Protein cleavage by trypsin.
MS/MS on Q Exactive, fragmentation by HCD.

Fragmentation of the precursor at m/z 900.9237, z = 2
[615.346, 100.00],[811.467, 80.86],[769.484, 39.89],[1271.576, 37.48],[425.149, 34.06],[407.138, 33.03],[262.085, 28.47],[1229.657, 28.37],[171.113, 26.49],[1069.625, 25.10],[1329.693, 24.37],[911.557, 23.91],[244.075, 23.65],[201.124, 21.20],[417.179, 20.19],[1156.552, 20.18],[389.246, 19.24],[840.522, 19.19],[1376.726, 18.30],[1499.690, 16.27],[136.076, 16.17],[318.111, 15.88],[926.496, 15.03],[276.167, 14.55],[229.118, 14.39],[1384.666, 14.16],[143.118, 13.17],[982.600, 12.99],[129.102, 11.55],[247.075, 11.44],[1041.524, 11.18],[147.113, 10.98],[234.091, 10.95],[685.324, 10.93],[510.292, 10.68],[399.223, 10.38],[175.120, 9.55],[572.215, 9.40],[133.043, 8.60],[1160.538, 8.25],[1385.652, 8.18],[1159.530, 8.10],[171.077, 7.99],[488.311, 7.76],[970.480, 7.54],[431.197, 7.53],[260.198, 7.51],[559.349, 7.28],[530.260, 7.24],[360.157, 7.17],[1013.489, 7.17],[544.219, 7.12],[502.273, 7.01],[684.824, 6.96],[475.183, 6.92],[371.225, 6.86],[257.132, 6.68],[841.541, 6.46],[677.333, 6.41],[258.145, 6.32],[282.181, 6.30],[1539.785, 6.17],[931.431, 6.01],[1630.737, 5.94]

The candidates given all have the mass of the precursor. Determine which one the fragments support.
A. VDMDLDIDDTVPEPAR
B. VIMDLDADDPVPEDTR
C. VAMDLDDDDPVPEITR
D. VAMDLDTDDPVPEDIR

C.

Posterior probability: 0.99
Assigned peaks: y5 at 615.346, y7 at 811.467, y11 at 1271.576, b2 at 171.113, b4 at 417.179, y10 at 1156.552, y3 at 389.246, y13 at 1499.690, internal AMD at 318.111, y8 at 926.496, y2 at 276.167, y12 at 1384.666, a2 at 143.118, y9 at 1041.524, y1 at 175.120, internal AMDL at 431.197, b5 at 530.260, internal MDL at 360.157, a5 at 502.273, internal MDLD at 475.183, y14 at 1630.737